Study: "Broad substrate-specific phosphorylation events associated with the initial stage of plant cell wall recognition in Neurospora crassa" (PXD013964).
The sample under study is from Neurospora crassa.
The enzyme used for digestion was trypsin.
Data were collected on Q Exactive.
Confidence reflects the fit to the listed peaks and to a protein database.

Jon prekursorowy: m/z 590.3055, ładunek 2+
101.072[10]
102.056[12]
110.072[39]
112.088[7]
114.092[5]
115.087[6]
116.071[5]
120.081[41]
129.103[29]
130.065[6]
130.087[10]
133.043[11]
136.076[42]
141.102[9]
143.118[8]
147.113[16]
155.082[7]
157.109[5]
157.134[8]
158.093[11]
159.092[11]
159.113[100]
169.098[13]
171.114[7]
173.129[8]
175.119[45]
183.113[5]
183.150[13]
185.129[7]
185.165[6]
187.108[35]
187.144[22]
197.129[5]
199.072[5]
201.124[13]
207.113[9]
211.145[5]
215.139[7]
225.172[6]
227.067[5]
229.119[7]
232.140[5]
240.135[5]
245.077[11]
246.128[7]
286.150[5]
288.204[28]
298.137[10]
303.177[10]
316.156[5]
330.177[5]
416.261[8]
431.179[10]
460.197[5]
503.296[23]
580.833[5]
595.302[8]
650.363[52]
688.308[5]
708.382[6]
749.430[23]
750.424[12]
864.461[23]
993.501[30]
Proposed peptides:
- SVEDVFSIAGR, 99%
Modifications: none
Elemental formula: C51H82N14O18
Mass error: +2.8 ppm
Cleavages seen: 9 of 10
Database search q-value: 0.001
Protein match: Elongation factor Tu (NCU03737, Q1K7X3)
Measured neutral mass: 1178.596 Da
Order not shown by the fragments: S1-V2
Fragment ions:
102.056  immonium E
112.088  immonium R-17
120.081  immonium F
157.109  y(1)-18
157.134  int IA-28
158.093  y(1)-17
159.113  a(2)
169.098  b(2)-18
173.129  int SI-28
175.119  y(1)
183.113  int SI-18
185.129  int IA
187.108  b(2)
201.124  int SI
227.067  int ED-18
229.119  int VE
232.140  y(2)
245.077  int ED
286.150  y(3)-17
298.137  b(3)-18
303.177  y(3)
316.156  b(3)
416.261  y(4)
431.179  b(4)
503.296  y(5)
650.363  y(6)
749.430  y(7)
864.461  y(8)
993.501  y(9)